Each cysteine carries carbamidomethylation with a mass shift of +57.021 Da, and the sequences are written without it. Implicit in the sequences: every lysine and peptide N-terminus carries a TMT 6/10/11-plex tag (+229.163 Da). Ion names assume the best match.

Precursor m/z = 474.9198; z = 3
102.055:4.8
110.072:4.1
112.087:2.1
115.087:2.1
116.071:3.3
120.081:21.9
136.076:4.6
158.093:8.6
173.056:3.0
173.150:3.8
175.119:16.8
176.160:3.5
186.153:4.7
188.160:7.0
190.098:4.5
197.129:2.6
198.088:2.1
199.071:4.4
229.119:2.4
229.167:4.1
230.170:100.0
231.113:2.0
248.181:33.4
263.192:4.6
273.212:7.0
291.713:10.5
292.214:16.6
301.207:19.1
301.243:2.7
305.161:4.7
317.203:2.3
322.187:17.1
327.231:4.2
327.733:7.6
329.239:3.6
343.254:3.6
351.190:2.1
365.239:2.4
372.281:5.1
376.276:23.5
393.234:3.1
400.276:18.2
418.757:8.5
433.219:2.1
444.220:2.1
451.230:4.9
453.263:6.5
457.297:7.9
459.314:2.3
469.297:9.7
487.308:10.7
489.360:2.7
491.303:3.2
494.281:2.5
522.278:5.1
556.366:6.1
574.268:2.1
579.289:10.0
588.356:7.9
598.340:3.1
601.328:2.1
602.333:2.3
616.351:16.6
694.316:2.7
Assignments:
m/z 175.12: y(1) +R
m/z 322.19: y(2) +F
m/z 451.23: y(3) +E
m/z 579.29: y(5) +GA
m/z 694.32: y(6) +D
m/z 301.21: b(1) +A
m/z 400.28: b(2) +V
m/z 487.31: b(3) +S
m/z 616.35: b(4) +E
m/z 158.09: y(1)-NH3
m/z 305.16: y(2)-NH3
m/z 433.22: y(3)-H2O
m/z 469.30: b(3)-H2O
m/z 598.34: b(4)-H2O
m/z 273.21: a(1)
m/z 372.28: a(2)
m/z 459.31: a(3)
m/z 588.36: a(4)
m/z 102.06: imm. E
m/z 112.09: imm. R-NH3
m/z 120.08: imm. F
m/z 230.17: cleaved tag
Leading candidate: AVSELDGAEFR (high)
PTMs: only the fixed ones | Theoretical neutral mass: 1421.7353 Da | Error: +1.6 ppm | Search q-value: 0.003

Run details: This sample is of Emiliania huxleyi origin. enzyme=trypsin. Spectra were recorded on Q Exactive HF using HCD fragmentation.